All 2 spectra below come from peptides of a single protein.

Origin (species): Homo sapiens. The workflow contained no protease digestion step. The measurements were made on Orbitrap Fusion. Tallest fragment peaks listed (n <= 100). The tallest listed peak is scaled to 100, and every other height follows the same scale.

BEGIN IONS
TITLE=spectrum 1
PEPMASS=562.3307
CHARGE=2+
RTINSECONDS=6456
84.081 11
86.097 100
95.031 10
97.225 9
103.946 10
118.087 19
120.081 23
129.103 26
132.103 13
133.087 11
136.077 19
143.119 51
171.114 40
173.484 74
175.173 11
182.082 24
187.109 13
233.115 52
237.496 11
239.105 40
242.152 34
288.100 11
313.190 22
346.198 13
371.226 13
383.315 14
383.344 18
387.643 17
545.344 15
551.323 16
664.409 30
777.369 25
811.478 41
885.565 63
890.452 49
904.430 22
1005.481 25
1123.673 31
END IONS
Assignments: 182.08 = y1, 239.11 = y2, 551.32 = y5, 664.41 = y6, 811.48 = y7, 171.11 = b2, 242.15 = b3, 313.19 = b4, 885.57 = b9, 143.12 = a2, 84.08 = immonium K-NH3, 86.10 = immonium L/I, 120.08 = immonium F, 136.08 = immonium Y
Rank 1: GLAAFLKAIGY
Confidence: secure, 99%

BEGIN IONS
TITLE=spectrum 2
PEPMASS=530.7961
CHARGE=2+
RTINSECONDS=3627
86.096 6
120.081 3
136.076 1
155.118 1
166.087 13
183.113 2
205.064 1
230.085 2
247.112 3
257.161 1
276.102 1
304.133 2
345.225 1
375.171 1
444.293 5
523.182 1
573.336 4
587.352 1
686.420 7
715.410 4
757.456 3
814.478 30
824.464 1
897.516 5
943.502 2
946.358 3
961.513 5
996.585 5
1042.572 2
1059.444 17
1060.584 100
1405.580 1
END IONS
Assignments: 444.29 = y4, 573.34 = y5, 686.42 = y6, 757.46 = y7, 814.48 = y8, 961.51 = y9, 247.11 = b2, 304.13 = b3, 375.17 = b4, 943.50 = b9, 257.16 = y2-NH3, 897.52 = y9-CH4SO, 183.11 = b2-CH4SO, 1060.58 = parent, 276.10 = int(M[+15.9949]GA), 86.10 = immonium L/I
Rank 1: VM[+15.9949]GALEGLRV
Confidence: secure, 99%

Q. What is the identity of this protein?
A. Splicing factor 3B subunit 1 (SF3B1, O75533).

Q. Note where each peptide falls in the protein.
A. GLAAFLKAIGY (742-752), VMGALEGLRV (1230-1239).

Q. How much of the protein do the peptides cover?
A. 21 out of 1304 residues (2%).